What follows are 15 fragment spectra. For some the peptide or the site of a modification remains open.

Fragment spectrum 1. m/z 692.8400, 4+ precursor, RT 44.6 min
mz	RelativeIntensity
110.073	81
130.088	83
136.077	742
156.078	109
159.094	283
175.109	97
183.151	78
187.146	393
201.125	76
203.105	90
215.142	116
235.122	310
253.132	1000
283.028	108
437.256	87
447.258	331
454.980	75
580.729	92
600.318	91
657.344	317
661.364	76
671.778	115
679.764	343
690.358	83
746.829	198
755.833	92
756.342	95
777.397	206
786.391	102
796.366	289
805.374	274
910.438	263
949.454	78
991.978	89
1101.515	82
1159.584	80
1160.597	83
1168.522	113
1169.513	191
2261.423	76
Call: (+43.01)-TTGIVLDSGDGVTHNVPIYEGYALPH, probability 0.90
Cleavages seen: 8 of 25
Precursor neutral mass: 2767.331 Da
Peak identities: 156.08 y1; 253.13 y2; 437.26 y4; 600.32 y5; 657.34 y6; 786.39 y7; 949.45 y8; 1159.58 y10; 235.12 y2-H2O; 110.07 imm. H; 136.08 imm. Y; 1160.60 y10 isotope

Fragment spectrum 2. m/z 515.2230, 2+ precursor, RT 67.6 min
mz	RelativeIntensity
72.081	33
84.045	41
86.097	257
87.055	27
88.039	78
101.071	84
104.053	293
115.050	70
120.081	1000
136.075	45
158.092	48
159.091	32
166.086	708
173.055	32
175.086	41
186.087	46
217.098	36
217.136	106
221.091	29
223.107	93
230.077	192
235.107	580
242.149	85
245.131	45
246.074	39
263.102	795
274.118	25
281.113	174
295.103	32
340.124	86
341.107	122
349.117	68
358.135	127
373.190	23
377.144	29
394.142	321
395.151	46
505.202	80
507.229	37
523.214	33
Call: DFMIQGGDF, probability 0.99
Cleavages seen: 6 of 8
Precursor neutral mass: 1028.431 Da
Peak identities: 166.09 y1; 281.11 y2; 395.15 y4; 523.21 y5; 263.10 b2; 394.14 b3; 507.23 b4; 377.14 y4-H2O; 505.20 y5-H2O; 88.04 a1; 235.11 a2; 87.06 int. GG-CO; 115.05 int. GG; 158.09 int. QG-CO; 173.06 int. GD; 186.09 int. QG; 217.14 int. MI-CO; 230.08 int. GGD; 242.15 int. IQ; 245.13 int. MI; 358.14 int. QGGD; 373.19 int. MIQ; 84.05 imm. Q-NH3; 86.10 imm. L/I; 101.07 imm. Q; 104.05 imm. M; 120.08 imm. F

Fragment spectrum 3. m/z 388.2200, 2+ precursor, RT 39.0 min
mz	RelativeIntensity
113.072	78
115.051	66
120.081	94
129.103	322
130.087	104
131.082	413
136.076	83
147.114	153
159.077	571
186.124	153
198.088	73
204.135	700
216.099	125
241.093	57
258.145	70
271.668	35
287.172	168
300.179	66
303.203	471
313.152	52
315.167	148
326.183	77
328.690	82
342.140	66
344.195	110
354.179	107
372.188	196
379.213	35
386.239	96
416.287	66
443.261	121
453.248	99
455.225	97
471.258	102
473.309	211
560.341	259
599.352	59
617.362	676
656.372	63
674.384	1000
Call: TGGSGLVGK, probability 0.99
Cleavages seen: 8 of 8
Source protein: GDP-L-fucose synthase (GFUS, Q13630)
Organism: Homo sapiens
Precursor neutral mass: 774.425 Da
Peak identities: 147.11 y1; 204.14 y2; 303.20 y3; 416.29 y4; 473.31 y5; 560.34 y6; 617.36 y7; 674.38 y8; 159.08 b2; 216.10 b3; 129.10 y1-H2O; 130.09 y1-NH3; 186.12 y2-H2O; 271.67 y6-H2O++; 599.35 y7-H2O; 300.18 y7-H2O++; 656.37 y8-H2O; 328.69 y8-H2O++; 198.09 b3-H2O; 342.14 b5-H2O; 455.23 b6-H2O; 131.08 a2; 379.21 p-H2O++; 115.05 int. GG; 258.15 int. SGL; 315.17 int. GSGL

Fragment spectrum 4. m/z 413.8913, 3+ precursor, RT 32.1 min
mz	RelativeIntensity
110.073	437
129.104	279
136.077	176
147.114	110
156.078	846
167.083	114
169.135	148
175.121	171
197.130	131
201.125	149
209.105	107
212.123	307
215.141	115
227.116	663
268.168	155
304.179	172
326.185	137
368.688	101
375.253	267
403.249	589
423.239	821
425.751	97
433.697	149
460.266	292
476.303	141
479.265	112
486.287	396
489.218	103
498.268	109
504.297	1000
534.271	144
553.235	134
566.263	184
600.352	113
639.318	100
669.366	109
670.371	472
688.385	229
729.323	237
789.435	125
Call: RFVTPSEPVAH, probability 0.99
Cleavages seen: 9 of 10
Source protein: Insulin receptor substrate 4 (IRS4, O14654)
Organism: Homo sapiens
Precursor neutral mass: 1238.652 Da
Peak identities: 156.08 y1; 227.12 y2; 326.19 y3; 423.24 y4; 212.12 y4++; 639.32 y6; 368.69 y7++; 304.18 b2; 403.25 b3; 504.30 b4; 688.39 b6; 209.11 y2-H2O; 534.27 y5-H2O; 486.29 b4-H2O; 670.37 b6-H2O; 498.27 b9-H2O++; 375.25 a3; 476.30 a4; 169.14 int. PV-CO; 197.13 int. PV; 201.13 int. VT; 268.17 int. PVA; 110.07 imm. H

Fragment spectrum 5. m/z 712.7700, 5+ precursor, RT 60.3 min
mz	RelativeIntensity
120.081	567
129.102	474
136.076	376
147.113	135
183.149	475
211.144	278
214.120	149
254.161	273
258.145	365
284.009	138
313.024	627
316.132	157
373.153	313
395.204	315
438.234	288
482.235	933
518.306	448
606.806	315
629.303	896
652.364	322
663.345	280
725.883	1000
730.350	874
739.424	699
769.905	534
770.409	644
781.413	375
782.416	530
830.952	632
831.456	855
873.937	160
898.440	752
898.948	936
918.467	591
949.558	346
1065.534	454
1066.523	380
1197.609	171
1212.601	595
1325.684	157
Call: (+42.01)-YRQVLFSADDRVKKC(+57.02)IGGVIFFHETLYQK, probability 0.90
Cleavages seen: 9 of 28
Source protein: Fructose-bisphosphate aldolase C (ALDOC, P09972)
Organism: Homo sapiens
Precursor neutral mass: 3558.814 Da
Peak identities: 147.11 y1; 438.23 y3; 652.36 y5; 781.41 y6; 918.47 y7; 1065.53 y8; 1212.60 y9; 606.81 y9++; 1325.68 y10; 663.35 y10++; 769.91 y13++; 129.10 y1-H2O; 258.15 y2-NH3; 831.46 b6-H2O; 214.12 int. GGV; 120.08 imm. F; 136.08 imm. Y; 770.41 y13++ isotope

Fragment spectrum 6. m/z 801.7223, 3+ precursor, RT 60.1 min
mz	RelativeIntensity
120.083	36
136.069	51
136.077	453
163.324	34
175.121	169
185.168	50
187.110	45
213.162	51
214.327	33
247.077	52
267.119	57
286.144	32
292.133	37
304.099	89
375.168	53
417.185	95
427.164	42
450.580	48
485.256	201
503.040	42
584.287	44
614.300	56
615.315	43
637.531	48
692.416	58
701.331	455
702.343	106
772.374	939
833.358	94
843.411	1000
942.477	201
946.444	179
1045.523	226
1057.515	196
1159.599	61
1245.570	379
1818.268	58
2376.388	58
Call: QAAGYPDKVVIGM(+15.99)DVAASEFYR, probability 0.90
Cleavages seen: 8 of 21
Source protein: Beta-enolase (ENO3, P13929)
Organism: Homo sapiens
Precursor neutral mass: 2402.145 Da
Peak identities: 175.12 y1; 485.26 y3; 614.30 y4; 701.33 y5; 772.37 y6; 843.41 y7; 942.48 y8; 1057.52 y9; 185.17 int. VI-CO; 213.16 int. VI; 286.14 int. DVA; 292.13 int. AGY; 120.08 imm. F; 136.08 imm. Y

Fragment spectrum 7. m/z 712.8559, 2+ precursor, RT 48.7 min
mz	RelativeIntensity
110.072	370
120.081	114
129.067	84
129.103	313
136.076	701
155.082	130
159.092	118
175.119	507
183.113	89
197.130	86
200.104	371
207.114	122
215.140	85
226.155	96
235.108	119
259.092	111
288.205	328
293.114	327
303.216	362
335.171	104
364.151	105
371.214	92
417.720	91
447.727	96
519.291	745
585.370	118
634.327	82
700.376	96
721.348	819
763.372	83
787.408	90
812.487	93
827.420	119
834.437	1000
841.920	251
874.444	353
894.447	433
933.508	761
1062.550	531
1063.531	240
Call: GAAYEVLSDSEKR, probability 0.99
Cleavages seen: 10 of 12
Source protein: DnaJ homolog subfamily B member 11 (DNAJB11, Q9UBS4)
Organism: Homo sapiens
Precursor neutral mass: 1423.697 Da
Peak identities: 175.12 y1; 303.22 y2; 519.29 y4; 634.33 y5; 721.35 y6; 834.44 y7; 417.72 y7++; 933.51 y8; 1062.55 y9; 129.07 b2; 200.10 b3; 207.11 int. AY-CO; 235.11 int. AY; 293.11 int. YE; 364.15 int. AYE; 136.08 imm. Y

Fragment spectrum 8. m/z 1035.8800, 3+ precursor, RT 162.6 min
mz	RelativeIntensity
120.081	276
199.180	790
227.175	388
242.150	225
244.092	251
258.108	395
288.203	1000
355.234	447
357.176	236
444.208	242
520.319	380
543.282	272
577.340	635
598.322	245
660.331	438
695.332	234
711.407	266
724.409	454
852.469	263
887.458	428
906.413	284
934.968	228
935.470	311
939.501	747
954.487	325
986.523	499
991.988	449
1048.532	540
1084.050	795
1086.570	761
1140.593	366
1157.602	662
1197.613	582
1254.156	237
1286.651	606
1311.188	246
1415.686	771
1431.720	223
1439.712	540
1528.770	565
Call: IIQENLNLALNSASAIGC(+57.02)HVVNIGAEDLR with an M+1 precursor, probability 0.90
Cleavages seen: 15 of 28
Source protein: Plastin-3 (PLS3, P13797)
Organism: Homo sapiens
Precursor neutral mass: 3104.618 Da (M+1 peak)
Peak identities: 288.20 y2; 660.33 y6; 887.46 y8; 986.52 y9; 1439.71 y13; 934.97 y18++; 991.99 y19++; 1048.53 y20++; 1084.05 y21++; 1140.59 y22++; 1197.61 y23++; 1254.16 y24++; 1311.19 y25++; 227.18 b2; 355.23 b3; 598.32 b5; 711.41 b6; 1157.60 b22-H2O++; 199.18 a2; 242.15 int. IQ; 244.09 int. EN; 258.11 int. QE; 357.18 int. ENL; 935.47 y18++ isotope

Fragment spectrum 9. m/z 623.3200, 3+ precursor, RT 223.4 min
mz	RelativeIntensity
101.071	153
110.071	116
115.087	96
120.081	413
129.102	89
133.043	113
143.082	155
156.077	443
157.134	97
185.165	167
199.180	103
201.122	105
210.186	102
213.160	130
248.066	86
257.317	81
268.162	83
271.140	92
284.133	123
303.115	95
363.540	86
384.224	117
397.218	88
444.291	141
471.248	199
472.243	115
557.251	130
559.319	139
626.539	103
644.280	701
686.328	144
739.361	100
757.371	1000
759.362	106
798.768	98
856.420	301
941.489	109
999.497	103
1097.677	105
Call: AAQLC(+57.02)AAALAAVLSC(+57.02)LQH, probability 0.99
Cleavages seen: 11 of 17
Source protein: Hexokinase-3 (HK3, P52790)
Organism: Homo sapiens
Precursor neutral mass: 1866.938 Da
Peak identities: 156.08 y1; 284.13 y2; 397.22 y3; 557.25 y4; 644.28 y5; 143.08 b2; 271.14 b3; 384.22 b4; 686.33 b7; 757.37 b8; 941.49 b10; 739.36 b8-H2O; 115.09 a2; 185.17 int. VL-CO; 201.12 int. LS; 213.16 int. VL; 101.07 imm. Q; 110.07 imm. H; 133.04 imm. C(cam)

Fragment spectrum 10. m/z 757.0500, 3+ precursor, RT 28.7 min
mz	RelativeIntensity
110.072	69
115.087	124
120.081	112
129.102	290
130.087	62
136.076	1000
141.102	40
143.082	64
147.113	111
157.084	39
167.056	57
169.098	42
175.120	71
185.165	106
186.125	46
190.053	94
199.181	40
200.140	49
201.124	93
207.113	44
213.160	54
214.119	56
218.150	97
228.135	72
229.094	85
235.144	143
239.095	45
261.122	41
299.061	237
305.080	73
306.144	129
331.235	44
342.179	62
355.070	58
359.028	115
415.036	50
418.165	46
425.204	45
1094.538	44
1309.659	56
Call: AAYVN(+0.98)NLNVTEEKYQEALAK, probability 0.30; or AAYVNN(+0.98)LNVTEEKYQEALAK, probability 0.30; or AAYVNNLN(+0.98)VTEEKYQEALAK, probability 0.30
Positional isomers that this scan does not fully resolve.
Source protein: Superoxide dismutase [Mn], mitochondrial (SOD2, P04179)
Organism: Homo sapiens
Precursor neutral mass: 2268.128 Da
Peak identities (best match): 147.11 y1; 218.15 y2; 331.24 y3; 1309.66 y11; 143.08 b2; 306.14 b3; 129.10 y1-H2O; 130.09 y1-NH3; 200.14 y2-H2O; 201.12 y2-NH3; 115.09 a2; 186.13 int. NV-CO; 214.12 int. NV; 228.14 int. NL; 342.18 int. NLN; 136.08 imm. Y

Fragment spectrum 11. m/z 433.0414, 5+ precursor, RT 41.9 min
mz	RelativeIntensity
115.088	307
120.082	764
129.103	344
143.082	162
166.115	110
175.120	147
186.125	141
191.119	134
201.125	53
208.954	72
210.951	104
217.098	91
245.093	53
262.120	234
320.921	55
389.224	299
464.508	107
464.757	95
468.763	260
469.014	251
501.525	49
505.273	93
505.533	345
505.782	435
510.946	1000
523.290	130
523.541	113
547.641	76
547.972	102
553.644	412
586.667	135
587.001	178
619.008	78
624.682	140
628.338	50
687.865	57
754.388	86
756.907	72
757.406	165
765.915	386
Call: AAFNVKPQGSRLDLFGERR, probability 0.90
Cleavages seen: 8 of 18
Source protein: Mitochondrial intermediate peptidase (MIPEP, Q99797)
Organism: Homo sapiens
Precursor neutral mass: 2160.171 Da
Peak identities: 175.12 y1; 166.12 y2++; 389.22 y6++; 765.92 y13++; 510.95 y13+++; 553.64 y14+++; 586.67 y15+++; 624.68 y16+++; 143.08 b2; 756.91 y13-H2O++; 757.41 y13-NH3++; 115.09 a2; 262.12 int. FN; 120.08 imm. F; 587.00 y15+++ isotope

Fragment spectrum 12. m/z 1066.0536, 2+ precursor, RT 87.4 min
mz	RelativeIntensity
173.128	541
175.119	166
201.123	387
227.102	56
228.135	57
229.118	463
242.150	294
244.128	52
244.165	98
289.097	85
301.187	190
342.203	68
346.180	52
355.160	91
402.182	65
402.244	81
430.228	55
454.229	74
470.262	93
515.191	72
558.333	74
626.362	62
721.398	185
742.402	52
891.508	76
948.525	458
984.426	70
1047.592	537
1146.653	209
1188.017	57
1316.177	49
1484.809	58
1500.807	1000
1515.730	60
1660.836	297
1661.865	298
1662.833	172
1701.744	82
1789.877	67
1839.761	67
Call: VEIQC(+57.02)PEQVVGGIYGVLNR with an M+1 precursor, probability 0.90
Cleavages seen: 12 of 18
Source protein: Elongation factor 2 (EEF2, P13639)
Organism: Homo sapiens
Precursor neutral mass: 2130.093 Da (M+1 peak)
Peak identities: 175.12 y1; 402.24 y3; 558.33 y5; 721.40 y6; 891.51 y8; 948.53 y9; 1047.59 y10; 1146.65 y11; 1500.81 y14; 1660.84 y15; 229.12 b2; 342.20 b3; 470.26 b4; 984.43 b8; 742.40 y14-NH3++; 201.12 a2; 227.10 int. PE; 228.14 int. QV; 242.15 int. IQ; 289.10 int. QC(+57.02); 355.16 int. PEQ; 402.18 int. IQC(+57.02); 454.23 int. PEQV; 515.19 int. QC(+57.02)PE

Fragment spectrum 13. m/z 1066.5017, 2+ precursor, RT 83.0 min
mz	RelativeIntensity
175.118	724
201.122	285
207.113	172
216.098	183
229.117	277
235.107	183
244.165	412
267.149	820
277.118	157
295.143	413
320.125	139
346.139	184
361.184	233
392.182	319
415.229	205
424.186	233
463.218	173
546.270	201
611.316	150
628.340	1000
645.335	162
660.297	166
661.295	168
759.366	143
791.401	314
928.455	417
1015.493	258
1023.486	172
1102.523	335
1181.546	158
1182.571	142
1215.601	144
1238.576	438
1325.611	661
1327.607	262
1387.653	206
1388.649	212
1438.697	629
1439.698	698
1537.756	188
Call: LYANNVMSGGTTMYPGIADR with an M+1 precursor, probability 0.85; or LYAN(+0.98)NVMSGGTTMYPGIADR, probability 0.05
A deamidated peptide is hard to tell from a heavier isotope of the unmodified one.
Cleavages seen: 8 of 19
Source protein: Actin, alpha skeletal muscle (ACTA1, P68133)
Organism: Homo sapiens
Precursor neutral mass: 2130.989 Da (M+1 peak)
Peak identities (best match): 175.12 y1; 361.18 y3; 628.34 y6; 791.40 y7; 1023.49 y9; 1181.55 y11; 1238.58 y12; 1325.61 y13; 611.32 y6-NH3; 216.10 int. GGT

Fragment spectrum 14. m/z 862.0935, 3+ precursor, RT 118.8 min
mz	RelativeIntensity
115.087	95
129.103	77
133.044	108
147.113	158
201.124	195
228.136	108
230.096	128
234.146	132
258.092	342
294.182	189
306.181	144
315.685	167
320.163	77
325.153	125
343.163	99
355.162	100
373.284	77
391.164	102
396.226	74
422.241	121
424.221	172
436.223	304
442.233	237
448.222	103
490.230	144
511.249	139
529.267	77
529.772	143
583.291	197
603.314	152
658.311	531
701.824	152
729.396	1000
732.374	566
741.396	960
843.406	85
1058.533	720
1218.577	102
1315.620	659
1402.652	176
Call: (+42.01)-SVDGVIKEVNVSPC(+57.02)PTQPC(+57.02)QLSK, probability 0.90
Cleavages seen: 7 of 22
Source protein: NPC intracellular cholesterol transporter 2 (NPC2, P61916)
Organism: Homo sapiens
Precursor neutral mass: 2583.259 Da
Peak identities: 147.11 y1; 234.15 y2; 732.37 y6; 1058.53 y9; 529.77 y9++; 1218.58 y10; 1315.62 y11; 658.31 y11++; 1402.65 y12; 701.82 y12++; 129.10 y1-H2O; 843.41 y7-NH3; 201.12 a2; 325.15 int. EVN-H2O; 343.16 int. EVN; 424.22 int. PTQP; 442.23 int. EVNV; 133.04 imm. C(cam)

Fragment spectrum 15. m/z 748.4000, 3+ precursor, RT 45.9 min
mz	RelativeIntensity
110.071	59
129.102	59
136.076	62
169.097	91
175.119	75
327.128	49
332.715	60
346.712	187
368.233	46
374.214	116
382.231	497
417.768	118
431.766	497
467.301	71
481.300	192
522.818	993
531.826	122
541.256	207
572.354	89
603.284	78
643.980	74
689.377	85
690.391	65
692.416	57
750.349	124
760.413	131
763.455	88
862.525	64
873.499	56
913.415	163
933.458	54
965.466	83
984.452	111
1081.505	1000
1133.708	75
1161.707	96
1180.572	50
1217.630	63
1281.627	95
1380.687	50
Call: (+42.01)-GKKVTHAVVTVPAYFNDAQR, probability 0.99
Cleavages seen: 10 of 19
Source protein: Endoplasmic reticulum chaperone BiP (HSPA5, P11021)
Organism: Homo sapiens
Precursor neutral mass: 2242.178 Da
Peak identities: 175.12 y1; 374.21 y3; 603.28 y5; 750.35 y6; 913.42 y7; 984.45 y8; 1081.51 y9; 541.26 y9++; 1180.57 y10; 1281.63 y11; 1380.69 y12; 110.07 imm. H; 136.08 imm. Y

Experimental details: Sample: Homo sapiens. Fragment ions were generated by HCD.